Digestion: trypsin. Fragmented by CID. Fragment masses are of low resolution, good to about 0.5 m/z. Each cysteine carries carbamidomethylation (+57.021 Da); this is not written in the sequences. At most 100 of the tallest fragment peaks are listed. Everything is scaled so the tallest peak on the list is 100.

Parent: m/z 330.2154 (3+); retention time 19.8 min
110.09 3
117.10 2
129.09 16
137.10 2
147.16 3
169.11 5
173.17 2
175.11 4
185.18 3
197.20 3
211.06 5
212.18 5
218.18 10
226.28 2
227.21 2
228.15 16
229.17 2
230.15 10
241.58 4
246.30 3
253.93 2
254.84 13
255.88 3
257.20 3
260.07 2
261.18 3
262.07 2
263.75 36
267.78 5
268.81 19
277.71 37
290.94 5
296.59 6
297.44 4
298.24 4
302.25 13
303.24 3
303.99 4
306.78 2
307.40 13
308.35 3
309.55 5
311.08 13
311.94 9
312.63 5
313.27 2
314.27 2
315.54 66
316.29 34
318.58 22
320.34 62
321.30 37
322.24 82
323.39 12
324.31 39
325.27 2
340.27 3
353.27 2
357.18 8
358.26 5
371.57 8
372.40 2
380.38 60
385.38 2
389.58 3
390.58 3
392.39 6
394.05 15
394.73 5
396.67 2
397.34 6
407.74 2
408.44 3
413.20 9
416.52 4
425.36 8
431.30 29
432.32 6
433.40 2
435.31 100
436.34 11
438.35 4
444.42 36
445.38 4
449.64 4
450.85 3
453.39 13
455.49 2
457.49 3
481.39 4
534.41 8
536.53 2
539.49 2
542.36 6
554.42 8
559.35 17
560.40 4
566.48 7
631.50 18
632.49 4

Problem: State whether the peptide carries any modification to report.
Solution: No reportable modification.

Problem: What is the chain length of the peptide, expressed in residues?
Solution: Residues: 8.

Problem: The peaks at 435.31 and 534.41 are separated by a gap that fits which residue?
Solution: Measured gap 99.10 versus residue mass 99.07: a match to valine (V).

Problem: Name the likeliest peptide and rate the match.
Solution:
  TKKPVIFR: secure, 99%

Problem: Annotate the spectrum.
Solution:
175.11: y1+
322.24: y2+
435.31: y3+
218.18: y3++
534.41: y4+
631.50: y5+
380.38: y6++
444.42: y7++
230.15: b2+
228.15: b4++
554.42: b5+
277.71: b5++
268.81: b5-H2O++
324.31: precursor-H2O+++
436.34: y3+ M+1
632.49: y5+ M+1

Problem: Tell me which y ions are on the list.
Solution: y1, y2, y3, y4, y5, y6 and y7.